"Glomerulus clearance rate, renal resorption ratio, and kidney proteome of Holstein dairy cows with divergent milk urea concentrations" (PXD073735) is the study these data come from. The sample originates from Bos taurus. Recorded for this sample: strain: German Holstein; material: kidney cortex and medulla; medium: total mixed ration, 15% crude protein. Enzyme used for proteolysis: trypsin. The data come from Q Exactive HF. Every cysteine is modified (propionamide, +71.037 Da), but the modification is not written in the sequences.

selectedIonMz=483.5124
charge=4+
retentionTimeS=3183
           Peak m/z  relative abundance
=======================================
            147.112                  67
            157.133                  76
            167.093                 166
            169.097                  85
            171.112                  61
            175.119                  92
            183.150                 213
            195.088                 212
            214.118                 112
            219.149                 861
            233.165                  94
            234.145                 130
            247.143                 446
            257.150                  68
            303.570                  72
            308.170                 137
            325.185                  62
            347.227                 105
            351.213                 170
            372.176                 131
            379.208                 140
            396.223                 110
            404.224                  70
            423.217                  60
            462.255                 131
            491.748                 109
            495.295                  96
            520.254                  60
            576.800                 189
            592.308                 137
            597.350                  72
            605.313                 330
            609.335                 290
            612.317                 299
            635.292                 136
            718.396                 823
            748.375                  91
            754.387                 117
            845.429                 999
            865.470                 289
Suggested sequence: VNPLGGAVALGHPLGCTGAR, 99%
Modifications: only the fixed ones
Chemical formula: C83H139N27O24S
Theoretical neutral mass: 1930.0207 Da
Precursor error: -0.1 ppm
Matched intensity: 42%
Bond coverage: 12 of 19
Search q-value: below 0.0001
Organism: Bos taurus
Order not fixed by the main ion series: V1-N2, P3-L4, G5-A7, G15-C16, T17-A19
Interpreted peaks: 175.119 y1; 404.224 y4; 635.292 y6; 748.375 y7; 845.429 y8; 423.217 y8 2+; 491.748 y9 2+; 520.254 y10 2+; 576.800 y11 2+; 612.317 y12 2+; 754.387 y16 2+; 214.118 b2; 609.335 b7; 592.308 b7-NH3; 308.170 LGH internal; 325.185 NPL internal; 379.208 ALGH internal; 396.223 PLGGA internal; 495.295 PLGGAV internal